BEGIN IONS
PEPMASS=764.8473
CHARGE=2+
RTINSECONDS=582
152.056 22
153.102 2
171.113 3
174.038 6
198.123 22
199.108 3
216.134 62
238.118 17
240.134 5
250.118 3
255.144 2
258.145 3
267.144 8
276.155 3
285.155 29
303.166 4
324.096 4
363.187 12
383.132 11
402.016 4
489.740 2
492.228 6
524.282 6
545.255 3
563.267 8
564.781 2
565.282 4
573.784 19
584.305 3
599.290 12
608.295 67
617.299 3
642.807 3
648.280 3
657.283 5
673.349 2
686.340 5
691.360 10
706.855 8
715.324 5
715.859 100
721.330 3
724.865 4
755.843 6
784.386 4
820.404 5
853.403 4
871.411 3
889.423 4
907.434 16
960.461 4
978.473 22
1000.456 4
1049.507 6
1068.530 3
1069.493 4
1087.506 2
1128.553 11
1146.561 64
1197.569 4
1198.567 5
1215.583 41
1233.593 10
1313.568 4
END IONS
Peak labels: 198.123 = b2-18, 199.108 = b2-17, 216.134 = b2, 240.134 = int. PAA, 258.145 = y2-18, 276.155 = y2, 285.155 = b3-98, 363.187 = y3, 383.132 = b3, 489.740 = y9^2, 492.228 = y4, 524.282 = b6-98, 545.255 = y5-18, 563.267 = y5, 564.781 = y11-18^2, 573.784 = y11^2, 584.305 = int. PAASEK, 608.295 = y12-98^2, 642.807 = b13-98^2, 648.280 = y12-18^2, 657.283 = y12^2, 673.349 = y6-18, 691.360 = y6, 715.859 = p-98^2, 721.330 = y13^2, 755.843 = p-18^2, 820.404 = y7, 889.423 = y8-18, 907.434 = y8, 960.461 = y9-18, 978.473 = y9, 1049.507 = y10, 1068.530 = b11-98, 1128.553 = y11-18, 1146.561 = y11, 1215.583 = y12-98, 1313.568 = y12
Candidates:
1) SKS[Phospho]PAASEKAESEK - 99%
PTMs: phosphorylation on S3 | Calculated mass: 1527.6818 Da | Precursor error: -1.1 ppm | Bond coverage: 12 of 13 | Measured neutral mass: 1527.680 Da | Stretches of unproven order: E13-K14

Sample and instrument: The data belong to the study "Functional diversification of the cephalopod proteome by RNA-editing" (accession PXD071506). The study's record names Homo sapiens and Doryteuthis pealeii. Proteins were cut into peptides with trypsin. Instrument = Orbitrap Exploris 480; fragmentation = HCD.